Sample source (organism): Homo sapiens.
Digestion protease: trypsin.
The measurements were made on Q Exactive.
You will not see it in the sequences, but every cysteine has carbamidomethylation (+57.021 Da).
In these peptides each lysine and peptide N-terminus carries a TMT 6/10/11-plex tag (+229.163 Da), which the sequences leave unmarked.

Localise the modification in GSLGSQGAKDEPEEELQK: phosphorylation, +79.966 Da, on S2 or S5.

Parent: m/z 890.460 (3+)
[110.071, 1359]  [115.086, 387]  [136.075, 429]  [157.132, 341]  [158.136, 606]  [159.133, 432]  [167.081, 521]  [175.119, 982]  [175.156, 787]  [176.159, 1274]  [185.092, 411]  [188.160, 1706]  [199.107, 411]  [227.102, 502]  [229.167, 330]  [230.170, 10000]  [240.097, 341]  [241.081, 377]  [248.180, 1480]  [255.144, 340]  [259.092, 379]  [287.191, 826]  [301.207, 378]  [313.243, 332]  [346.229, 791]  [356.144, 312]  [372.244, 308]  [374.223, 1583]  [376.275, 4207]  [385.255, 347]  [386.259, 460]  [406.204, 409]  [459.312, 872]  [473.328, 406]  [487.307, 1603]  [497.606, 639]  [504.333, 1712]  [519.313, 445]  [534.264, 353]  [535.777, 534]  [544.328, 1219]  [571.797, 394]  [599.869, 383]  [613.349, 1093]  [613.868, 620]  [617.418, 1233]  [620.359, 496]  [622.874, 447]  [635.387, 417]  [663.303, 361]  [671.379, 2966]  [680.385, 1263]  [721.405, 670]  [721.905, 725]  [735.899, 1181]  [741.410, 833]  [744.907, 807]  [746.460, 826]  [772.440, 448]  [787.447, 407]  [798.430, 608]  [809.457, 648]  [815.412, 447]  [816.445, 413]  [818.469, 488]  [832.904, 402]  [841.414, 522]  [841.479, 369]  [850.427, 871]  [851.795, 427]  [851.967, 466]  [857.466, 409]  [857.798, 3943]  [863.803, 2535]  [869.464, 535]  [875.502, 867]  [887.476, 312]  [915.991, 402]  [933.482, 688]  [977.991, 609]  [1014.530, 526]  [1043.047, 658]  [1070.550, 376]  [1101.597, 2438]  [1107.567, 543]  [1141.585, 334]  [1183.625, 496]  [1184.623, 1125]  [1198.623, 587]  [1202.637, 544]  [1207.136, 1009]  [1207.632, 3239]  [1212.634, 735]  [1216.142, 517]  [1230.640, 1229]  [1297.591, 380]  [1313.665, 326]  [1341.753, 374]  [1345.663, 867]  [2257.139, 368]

The ions b2 at 374.223 and b4 at 544.328 fit S5 and not S2. Modified at S5: GSLGS(+79.97)QGAKDEPEEELQK.

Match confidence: 99%
What each peak is: whole tag at 230.17, y1 at 376.28, precursor-H3PO4+++ at 857.80, b10-H3PO4++ at 671.38, y7 at 1101.60, y2 at 504.33, b3 at 487.31, b2 at 374.22, y3 at 617.42, y8 at 1230.64, b4 at 544.33, b11-H3PO4++ at 735.90, b5-H3PO4 at 613.35, a3 at 459.31, y5 at 875.50, y9 at 1345.66, b6-H3PO4 at 741.41, b1 at 287.19, y4 at 746.46, a2 at 346.23, y8-H2O at 1212.63, y15-H3PO4++ at 1043.05, b9-H3PO4++ at 613.87, b15-H3PO4++ at 977.99, b7-H3PO4 at 798.43, b8-H3PO4 at 869.46, y14-H3PO4++ at 1014.53, internal EP at 227.10, y10++ at 851.97, internal EP-CO at 199.11, y12++ at 915.99, internal EE at 259.09, internal EE-H2O at 241.08, b10-H3PO4 at 1341.75, y11++ at 887.48, internal EPE at 356.14